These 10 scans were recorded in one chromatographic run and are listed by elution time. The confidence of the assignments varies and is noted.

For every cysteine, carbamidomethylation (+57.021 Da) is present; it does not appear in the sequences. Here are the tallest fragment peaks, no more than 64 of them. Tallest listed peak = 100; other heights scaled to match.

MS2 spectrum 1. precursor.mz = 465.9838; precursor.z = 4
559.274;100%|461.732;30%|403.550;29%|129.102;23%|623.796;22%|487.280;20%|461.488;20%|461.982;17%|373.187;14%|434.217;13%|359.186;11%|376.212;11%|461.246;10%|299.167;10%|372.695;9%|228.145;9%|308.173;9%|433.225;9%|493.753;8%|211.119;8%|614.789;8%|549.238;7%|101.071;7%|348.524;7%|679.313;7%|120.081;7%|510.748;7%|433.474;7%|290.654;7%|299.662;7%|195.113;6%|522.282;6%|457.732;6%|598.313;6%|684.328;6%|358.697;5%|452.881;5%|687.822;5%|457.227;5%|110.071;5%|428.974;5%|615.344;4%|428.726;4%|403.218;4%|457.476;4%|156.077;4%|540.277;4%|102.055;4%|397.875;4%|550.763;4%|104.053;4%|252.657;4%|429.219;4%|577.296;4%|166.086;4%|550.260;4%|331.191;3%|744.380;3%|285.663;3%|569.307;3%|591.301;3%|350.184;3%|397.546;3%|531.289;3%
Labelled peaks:
| m/z | ion |
|---|---|
| 434.22 | y4 |
| 510.75 | y9 2+ |
| 559.27 | y10 2+ |
| 373.19 | y10 3+ |
| 623.80 | y11 2+ |
| 687.82 | y12 2+ |
| 228.15 | b2 |
| 359.19 | b3 |
| 487.28 | b4 |
| 615.34 | b5 |
| 308.17 | b5 2+ |
| 744.38 | b6 |
| 372.70 | b6 2+ |
| 550.76 | y10-NH3 2+ |
| 614.79 | y11-H2O 2+ |
| 679.31 | y12-NH3 2+ |
| 211.12 | b2-NH3 |
| 598.31 | b5-NH3 |
| 299.17 | b5-H2O 2+ |
| 299.66 | b5-NH3 2+ |
| 331.19 | a3 |
| 461.73 | p-NH3 4+ |
| 569.31 | int PVRTD |
| 684.33 | int PVRTDD |
| 101.07 | imm(Q) |
| 102.06 | imm(E) |
| 104.05 | imm(M) |
| 461.98 | p-NH3 4+ isotope |
Best match: ARMKQEPVRTDDGRAM (99%)
Precursor error: -1.8 ppm; Cleavages seen: 7 of 15; Peptide ends: one end was not made by the enzyme; Order taken from the database: A1-R2, V8-D12, G13-M16

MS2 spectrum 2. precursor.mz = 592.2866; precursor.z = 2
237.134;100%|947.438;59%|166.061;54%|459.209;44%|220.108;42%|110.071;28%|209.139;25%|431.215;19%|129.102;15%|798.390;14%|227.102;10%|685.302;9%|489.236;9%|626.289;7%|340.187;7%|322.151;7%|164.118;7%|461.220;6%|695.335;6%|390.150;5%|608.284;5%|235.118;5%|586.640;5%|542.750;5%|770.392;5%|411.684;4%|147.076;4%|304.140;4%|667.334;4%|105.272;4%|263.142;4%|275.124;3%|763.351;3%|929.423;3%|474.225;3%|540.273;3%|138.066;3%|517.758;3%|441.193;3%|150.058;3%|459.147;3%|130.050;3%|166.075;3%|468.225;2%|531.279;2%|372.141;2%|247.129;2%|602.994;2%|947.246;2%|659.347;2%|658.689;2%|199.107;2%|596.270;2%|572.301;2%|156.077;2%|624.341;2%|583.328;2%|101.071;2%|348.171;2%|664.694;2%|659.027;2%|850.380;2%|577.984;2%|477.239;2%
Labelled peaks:
| m/z | ion |
|---|---|
| 150.06 | y1 |
| 263.14 | y2 |
| 489.24 | y4 |
| 626.29 | y5 |
| 763.35 | y6 |
| 850.38 | y7 |
| 947.44 | y8 |
| 474.23 | y8 2+ |
| 542.75 | y9 2+ |
| 237.13 | b2 |
| 695.34 | b6 |
| 348.17 | b6 2+ |
| 461.22 | b8 2+ |
| 517.76 | b9 2+ |
| 608.28 | y5-H2O |
| 929.42 | y8-H2O |
| 540.27 | b5-H2O |
| 209.14 | a2 |
| 199.11 | int PE-CO |
| 227.10 | int PE |
| 235.12 | int HP |
| 247.13 | int HH-CO |
| 275.12 | int HH |
| 304.14 | int HPS-H2O |
| 322.15 | int HPS |
| 340.19 | int PEI |
| 459.21 | int HPSH |
| 685.30 | int PSHHPE |
| 110.07 | imm(H) |
Best match: VHPSHHPEIM (99%)
Precursor error: -1.5 ppm; Cleavages seen: 8 of 9; Peptide ends: one end was not made by the enzyme; Order taken from the database: P7-E8

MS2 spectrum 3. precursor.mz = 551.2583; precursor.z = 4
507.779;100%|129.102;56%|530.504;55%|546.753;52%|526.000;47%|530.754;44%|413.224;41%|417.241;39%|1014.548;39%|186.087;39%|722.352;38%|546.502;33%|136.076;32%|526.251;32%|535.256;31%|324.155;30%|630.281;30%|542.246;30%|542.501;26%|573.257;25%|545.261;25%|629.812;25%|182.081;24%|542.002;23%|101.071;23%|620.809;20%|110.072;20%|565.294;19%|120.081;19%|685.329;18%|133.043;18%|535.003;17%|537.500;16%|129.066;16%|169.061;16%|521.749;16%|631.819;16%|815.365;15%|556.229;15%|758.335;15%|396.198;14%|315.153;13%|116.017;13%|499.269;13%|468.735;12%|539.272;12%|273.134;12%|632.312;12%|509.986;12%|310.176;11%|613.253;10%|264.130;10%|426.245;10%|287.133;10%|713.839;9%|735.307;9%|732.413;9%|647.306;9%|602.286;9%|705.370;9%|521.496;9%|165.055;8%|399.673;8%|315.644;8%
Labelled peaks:
| m/z | ion |
|---|---|
| 182.08 | y1 |
| 310.18 | y2 |
| 1014.55 | y8 |
| 507.78 | y8 2+ |
| 565.29 | y9 2+ |
| 629.81 | y10 2+ |
| 722.35 | y12 2+ |
| 413.22 | b4 |
| 573.26 | b5 |
| 287.13 | b5 2+ |
| 630.28 | b6 |
| 315.64 | b6 2+ |
| 758.34 | b7 |
| 815.37 | b8 |
| 499.27 | y8-NH3 2+ |
| 620.81 | y10-H2O 2+ |
| 685.33 | y11-NH3 2+ |
| 713.84 | y12-NH3 2+ |
| 396.20 | b4-NH3 |
| 556.23 | b5-NH3 |
| 613.25 | b6-NH3 |
| 399.67 | b8-NH3 2+ |
| 101.07 | a1 |
| 545.26 | a5 |
| 602.29 | a6 |
| 546.50 | p-H2O 4+ |
| 546.75 | p-NH3 4+ |
| 129.07 | int GA |
| 186.09 | int GQ |
| 110.07 | imm(H) |
| 133.04 | imm(C(cam)) |
| 136.08 | imm(Y) |
Best match: QRGACGQGQEDPNSLRHKY as its M+1 isotope (70%); alternatively QRGACGQGQ[+0.9840]EDPNSLRHKY (10%); alternatively QRGACGQ[+0.9840]GQEDPNSLRHKY (5%)

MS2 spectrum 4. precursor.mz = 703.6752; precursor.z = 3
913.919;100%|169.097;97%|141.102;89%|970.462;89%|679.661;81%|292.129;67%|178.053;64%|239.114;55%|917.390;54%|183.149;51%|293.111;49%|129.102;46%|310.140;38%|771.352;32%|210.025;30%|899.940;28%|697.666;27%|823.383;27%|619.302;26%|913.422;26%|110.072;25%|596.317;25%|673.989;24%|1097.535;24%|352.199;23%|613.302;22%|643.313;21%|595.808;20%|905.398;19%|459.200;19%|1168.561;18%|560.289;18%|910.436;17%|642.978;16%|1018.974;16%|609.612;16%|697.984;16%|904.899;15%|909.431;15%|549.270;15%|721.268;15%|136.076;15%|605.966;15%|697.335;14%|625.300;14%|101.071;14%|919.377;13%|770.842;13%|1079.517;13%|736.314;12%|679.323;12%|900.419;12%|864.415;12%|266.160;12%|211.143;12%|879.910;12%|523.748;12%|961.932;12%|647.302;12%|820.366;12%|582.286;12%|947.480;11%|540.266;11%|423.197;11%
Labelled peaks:
| m/z | ion |
|---|---|
| 310.14 | y2 |
| 721.27 | y5 |
| 917.39 | y7 |
| 459.20 | y7 2+ |
| 770.84 | y12 2+ |
| 913.42 | y15 2+ |
| 679.32 | y17 3+ |
| 169.10 | b2 |
| 947.48 | b9 |
| 595.81 | b11 2+ |
| 292.13 | y2-H2O |
| 293.11 | y2-NH3 |
| 904.90 | y15-NH3 2+ |
| 141.10 | a2 |
| 697.34 | p-NH3 3+ |
| 423.20 | int GEVH |
| 736.31 | int PVNCHQ |
| 101.07 | imm(Q) |
| 110.07 | imm(H) |
| 136.08 | imm(Y) |
| 679.66 | y17 3+ isotope |
| 697.67 | p-NH3 3+ isotope |
| 905.40 | y15-NH3 2+ isotope |
| 913.92 | y15 2+ isotope |
Best match: APIGEVHKDDKPVNCHQY as its M+2 isotope (90%)
Cleavages seen: 8 of 17; Order taken from the database: G4-V6, H7-D9, D10-K11, P12-V13, N14-H16, Q17-Y18

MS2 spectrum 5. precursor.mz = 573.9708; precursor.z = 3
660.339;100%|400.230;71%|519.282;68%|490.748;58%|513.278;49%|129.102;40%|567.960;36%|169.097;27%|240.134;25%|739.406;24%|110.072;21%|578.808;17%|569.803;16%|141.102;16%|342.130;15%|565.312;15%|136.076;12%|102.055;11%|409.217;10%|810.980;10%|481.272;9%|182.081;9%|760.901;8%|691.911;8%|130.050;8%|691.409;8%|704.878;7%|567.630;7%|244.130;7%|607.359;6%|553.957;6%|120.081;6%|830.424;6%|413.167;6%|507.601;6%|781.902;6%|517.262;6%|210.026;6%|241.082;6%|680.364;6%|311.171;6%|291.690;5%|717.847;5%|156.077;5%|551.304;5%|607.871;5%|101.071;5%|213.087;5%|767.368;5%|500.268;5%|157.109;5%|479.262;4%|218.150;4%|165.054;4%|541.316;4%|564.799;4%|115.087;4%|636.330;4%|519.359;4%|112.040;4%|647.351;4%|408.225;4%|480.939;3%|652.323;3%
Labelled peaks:
| m/z | ion |
|---|---|
| 182.08 | y1 |
| 767.37 | y7 |
| 490.75 | y9 2+ |
| 660.34 | y12 2+ |
| 717.85 | y13 2+ |
| 781.90 | y14 2+ |
| 400.23 | b3 |
| 739.41 | b6 |
| 760.90 | b14-NH3 2+ |
| 567.63 | p-H2O 3+ |
| 567.96 | p-NH3 3+ |
| 102.06 | imm(E) |
| 136.08 | imm(Y) |
Best match: RKDPLEGRVGRASDY as its M+1 isotope (90%)
Cleavages seen: 6 of 14; Order taken from the database: P4-E6, G7-R8, V9-D14

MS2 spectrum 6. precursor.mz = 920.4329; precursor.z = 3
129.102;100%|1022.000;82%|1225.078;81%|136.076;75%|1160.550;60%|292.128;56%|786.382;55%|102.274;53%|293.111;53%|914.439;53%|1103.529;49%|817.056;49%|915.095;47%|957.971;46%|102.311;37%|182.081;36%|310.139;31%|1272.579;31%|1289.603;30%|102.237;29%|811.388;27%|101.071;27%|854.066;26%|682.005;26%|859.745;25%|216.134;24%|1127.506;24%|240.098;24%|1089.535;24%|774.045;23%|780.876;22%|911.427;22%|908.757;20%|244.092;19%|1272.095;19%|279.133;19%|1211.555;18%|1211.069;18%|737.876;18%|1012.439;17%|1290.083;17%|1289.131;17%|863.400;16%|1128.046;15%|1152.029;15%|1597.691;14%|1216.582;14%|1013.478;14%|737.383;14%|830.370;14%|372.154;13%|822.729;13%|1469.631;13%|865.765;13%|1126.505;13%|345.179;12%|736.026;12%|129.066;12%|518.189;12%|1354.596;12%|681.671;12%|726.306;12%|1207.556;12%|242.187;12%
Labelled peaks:
| m/z | ion |
|---|---|
| 182.08 | y1 |
| 310.14 | y2 |
| 1207.56 | y20 2+ |
| 216.13 | b2 |
| 345.18 | b3 |
| 830.37 | b7 |
| 786.38 | b14 2+ |
| 957.97 | b17 2+ |
| 1022.00 | b18 2+ |
| 1103.53 | b19 2+ |
| 1160.55 | b20 2+ |
| 1225.08 | b21 2+ |
| 292.13 | y2-H2O |
| 293.11 | y2-NH3 |
| 1013.48 | b18-NH3 2+ |
| 1152.03 | b20-NH3 2+ |
| 372.15 | int NEQ |
| 101.07 | imm(Q) |
| 136.08 | imm(Y) |
Best match: SKECPIDRSGRVADLTEQYNEQY as its M+1 isotope (90%)
Cleavages seen: 10 of 22; Order taken from the database: S1-K2, C4-D7, R8-D14, L15-E17

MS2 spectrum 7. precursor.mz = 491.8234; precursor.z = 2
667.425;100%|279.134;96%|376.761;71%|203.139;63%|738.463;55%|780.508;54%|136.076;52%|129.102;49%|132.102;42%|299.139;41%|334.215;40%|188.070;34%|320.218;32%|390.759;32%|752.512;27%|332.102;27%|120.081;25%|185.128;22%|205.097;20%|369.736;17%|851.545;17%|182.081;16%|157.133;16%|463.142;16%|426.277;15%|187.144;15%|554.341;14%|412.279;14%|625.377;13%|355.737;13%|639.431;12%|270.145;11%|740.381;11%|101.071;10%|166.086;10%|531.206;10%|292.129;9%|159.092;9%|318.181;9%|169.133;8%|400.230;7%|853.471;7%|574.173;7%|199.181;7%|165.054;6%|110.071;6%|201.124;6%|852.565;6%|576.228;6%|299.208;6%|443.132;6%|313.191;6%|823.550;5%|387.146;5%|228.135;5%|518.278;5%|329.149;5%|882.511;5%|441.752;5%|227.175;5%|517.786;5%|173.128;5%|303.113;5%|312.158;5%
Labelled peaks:
| m/z | ion |
|---|---|
| 132.10 | y1 |
| 203.14 | y2 |
| 554.34 | b5 |
| 667.43 | b6 |
| 334.22 | b6 2+ |
| 780.51 | b7 |
| 390.76 | b7 2+ |
| 851.55 | b8 |
| 426.28 | b8 2+ |
| 185.13 | y2-H2O |
| 639.43 | a6 |
| 752.51 | a7 |
| 823.55 | a8 |
| 270.15 | int TPA |
Best match: KRTPALIAL (90%); alternatively LARNVLIAL (10%)
Precursor error: -1.3 ppm; Cleavages seen: 4 of 8; Peptide ends: one end was not made by the enzyme; Order taken from the database: K1-A5

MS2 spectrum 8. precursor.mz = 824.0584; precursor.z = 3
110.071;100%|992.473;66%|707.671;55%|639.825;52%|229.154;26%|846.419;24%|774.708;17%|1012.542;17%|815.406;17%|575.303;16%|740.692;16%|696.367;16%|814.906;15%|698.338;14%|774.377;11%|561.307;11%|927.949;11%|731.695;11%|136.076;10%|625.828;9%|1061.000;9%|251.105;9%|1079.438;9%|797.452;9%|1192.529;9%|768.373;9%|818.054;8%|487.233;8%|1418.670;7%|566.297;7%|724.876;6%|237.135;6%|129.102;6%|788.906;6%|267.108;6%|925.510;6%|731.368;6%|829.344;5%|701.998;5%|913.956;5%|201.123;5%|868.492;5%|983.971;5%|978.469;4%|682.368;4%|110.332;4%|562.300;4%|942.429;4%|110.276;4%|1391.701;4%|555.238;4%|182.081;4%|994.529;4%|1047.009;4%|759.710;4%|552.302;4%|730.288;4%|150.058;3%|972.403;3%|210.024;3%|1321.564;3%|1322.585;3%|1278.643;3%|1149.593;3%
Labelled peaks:
| m/z | ion |
|---|---|
| 150.06 | y1 |
| 251.11 | y2 |
| 487.23 | y4 |
| 1079.44 | y9 |
| 1192.53 | y10 |
| 1321.56 | y11 |
| 797.45 | b7 |
| 868.49 | b8 |
| 925.51 | b9 |
| 1012.54 | b10 |
| 1149.59 | b11 |
| 575.30 | b11 2+ |
| 1278.64 | b12 |
| 639.83 | b12 2+ |
| 696.37 | b13 2+ |
| 724.88 | b14 2+ |
| 788.91 | b15 2+ |
| 846.42 | b16 2+ |
| 927.95 | b17 2+ |
| 992.47 | b18 2+ |
| 1061.00 | b19 2+ |
| 994.53 | b10-H2O |
| 566.30 | b11-H2O 2+ |
| 818.05 | p-H2O 3+ |
| 201.12 | int VT |
| 237.14 | int HV |
| 267.11 | int HE |
| 110.07 | imm(H) |
| 136.08 | imm(Y) |
Best match: IAEREVVAGSHELGQDYEHVTM (99%)
Precursor error: -2.5 ppm; Cleavages seen: 15 of 21; Peptide ends: one end was not made by the enzyme; Order taken from the database: I1-V7

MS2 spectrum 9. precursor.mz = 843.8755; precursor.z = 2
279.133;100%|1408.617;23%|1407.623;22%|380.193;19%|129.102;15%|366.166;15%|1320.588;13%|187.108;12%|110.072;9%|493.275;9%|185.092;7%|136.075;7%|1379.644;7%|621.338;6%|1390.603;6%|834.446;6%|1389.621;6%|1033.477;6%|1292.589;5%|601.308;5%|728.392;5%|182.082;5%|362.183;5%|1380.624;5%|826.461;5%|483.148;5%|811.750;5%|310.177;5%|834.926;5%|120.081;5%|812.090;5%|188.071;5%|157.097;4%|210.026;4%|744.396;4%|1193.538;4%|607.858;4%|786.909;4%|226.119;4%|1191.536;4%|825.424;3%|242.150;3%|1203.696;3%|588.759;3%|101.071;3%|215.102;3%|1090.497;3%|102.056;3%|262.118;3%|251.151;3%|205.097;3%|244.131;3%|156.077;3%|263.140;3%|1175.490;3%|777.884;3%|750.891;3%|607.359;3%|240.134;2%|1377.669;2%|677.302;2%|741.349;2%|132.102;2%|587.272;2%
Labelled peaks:
| m/z | ion |
|---|---|
| 182.08 | y1 |
| 279.13 | y2 |
| 366.17 | y3 |
| 215.10 | b2 |
| 744.40 | b6 |
| 1033.48 | b8 |
| 1090.50 | b9 |
| 1191.54 | b10 |
| 1320.59 | b11 |
| 1407.62 | b12 |
| 587.27 | b10-H2O 2+ |
| 1389.62 | b12-H2O |
| 1390.60 | b12-NH3 |
| 187.11 | a2 |
| 1292.59 | a11 |
| 157.10 | int SP-CO |
| 185.09 | int SP |
| 102.06 | imm(E) |
| 136.08 | imm(Y) |
| 1408.62 | b12 isotope |
Best match: DVPRYLCEGTESPY as its M+1 isotope (99%)
Cleavages seen: 8 of 13; Order taken from the database: D1-V2, P3-L6, C7-E8

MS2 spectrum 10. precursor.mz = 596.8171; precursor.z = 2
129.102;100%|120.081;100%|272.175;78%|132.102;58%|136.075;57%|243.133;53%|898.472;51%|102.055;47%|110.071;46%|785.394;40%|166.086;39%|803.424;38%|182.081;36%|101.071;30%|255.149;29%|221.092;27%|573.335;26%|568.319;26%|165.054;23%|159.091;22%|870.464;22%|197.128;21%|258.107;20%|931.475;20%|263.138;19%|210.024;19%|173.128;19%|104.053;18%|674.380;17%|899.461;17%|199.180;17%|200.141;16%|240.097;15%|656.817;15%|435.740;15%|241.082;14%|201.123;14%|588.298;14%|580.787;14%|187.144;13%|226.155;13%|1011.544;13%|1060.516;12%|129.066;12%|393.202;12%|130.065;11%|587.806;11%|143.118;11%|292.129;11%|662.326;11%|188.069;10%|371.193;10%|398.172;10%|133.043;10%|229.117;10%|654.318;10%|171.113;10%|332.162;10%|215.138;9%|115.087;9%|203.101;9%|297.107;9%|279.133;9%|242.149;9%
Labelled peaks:
| m/z | ion |
|---|---|
| 132.10 | y1 |
| 226.16 | b2 |
| 573.34 | b5 |
| 674.38 | b6 |
| 803.42 | b7 |
| 931.48 | b8 |
| 1060.52 | b9 |
| 243.13 | y2-H2O |
| 371.19 | y3-H2O |
| 393.20 | b7-H2O 2+ |
| 587.81 | p-NH3 2+ |
| 101.07 | imm(Q) |
| 102.06 | imm(E) |
| 120.08 | imm(F) |
Best match: KPSFLTEQEL as its M+1 isotope (99%)
Cleavages seen: 6 of 9; Order taken from the database: K1-P2, S3-L5

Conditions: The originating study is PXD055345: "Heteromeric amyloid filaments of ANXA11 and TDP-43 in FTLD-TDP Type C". Sampled organism(s): Homo sapiens. Sarkosyl-insoluble filaments, HFIP disassembly, urea, reduction/alkylation, chymotrypsin digestion, STAGE-tip fractionation (5-60% MeCN), nanoLC C18, Q Exactive Plus, DDA top15. Experimental condition: material: prefrontal cortex, sarkosyl-insoluble filament extract; clinical group: FTLD-TDP type C; extract: sarkosyl-insoluble, chymotrypsin digest; fraction: 2. The proteins underwent chymotrypsin digestion. The mass spectrometer used was Q Exactive Plus, with HCD as the fragmentation method.